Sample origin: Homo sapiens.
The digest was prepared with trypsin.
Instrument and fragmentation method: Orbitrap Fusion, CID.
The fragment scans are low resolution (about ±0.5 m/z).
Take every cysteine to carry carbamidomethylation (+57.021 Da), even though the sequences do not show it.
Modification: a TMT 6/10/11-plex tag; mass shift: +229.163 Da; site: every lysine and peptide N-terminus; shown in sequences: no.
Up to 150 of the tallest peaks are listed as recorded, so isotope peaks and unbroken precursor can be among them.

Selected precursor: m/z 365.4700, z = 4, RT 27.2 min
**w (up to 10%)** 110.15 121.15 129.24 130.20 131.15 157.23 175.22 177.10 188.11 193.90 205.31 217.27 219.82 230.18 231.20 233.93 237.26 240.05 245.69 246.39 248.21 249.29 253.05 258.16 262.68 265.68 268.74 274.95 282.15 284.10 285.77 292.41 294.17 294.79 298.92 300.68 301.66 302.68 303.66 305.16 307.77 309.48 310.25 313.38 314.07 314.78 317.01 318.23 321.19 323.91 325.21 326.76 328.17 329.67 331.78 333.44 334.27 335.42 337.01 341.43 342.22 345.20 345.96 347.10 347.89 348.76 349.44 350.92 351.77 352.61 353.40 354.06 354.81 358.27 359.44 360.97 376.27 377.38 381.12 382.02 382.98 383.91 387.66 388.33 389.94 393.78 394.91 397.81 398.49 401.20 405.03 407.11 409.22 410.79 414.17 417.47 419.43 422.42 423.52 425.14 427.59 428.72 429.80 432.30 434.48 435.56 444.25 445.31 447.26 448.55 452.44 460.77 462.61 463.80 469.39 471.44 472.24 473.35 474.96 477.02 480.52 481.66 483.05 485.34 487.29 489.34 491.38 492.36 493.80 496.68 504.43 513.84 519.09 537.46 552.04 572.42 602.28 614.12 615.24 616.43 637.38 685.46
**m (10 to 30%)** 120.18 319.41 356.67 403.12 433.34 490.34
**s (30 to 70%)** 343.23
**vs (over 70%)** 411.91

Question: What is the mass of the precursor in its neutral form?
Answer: A neutral mass of 1457.851 Da follows from (m/z − 1.00728) × 4.

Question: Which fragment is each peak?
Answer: b5++ 411.91 | b4++ 343.23 | y3 490.34 | y4++ 319.41 | b5-H2O++ or b5-NH3++ 403.12 | y2 433.34 | imm. F 120.18 | b6+++ 323.91 | y1 376.27 | y2 M+1 434.48 | y3-NH3 473.35 | y3 M+1 491.38 | y1 M+1 377.38

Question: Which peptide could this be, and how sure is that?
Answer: RLADHFGGK
Confidence: strong, 95%

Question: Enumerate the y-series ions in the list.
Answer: y1, y2, y3 and y4.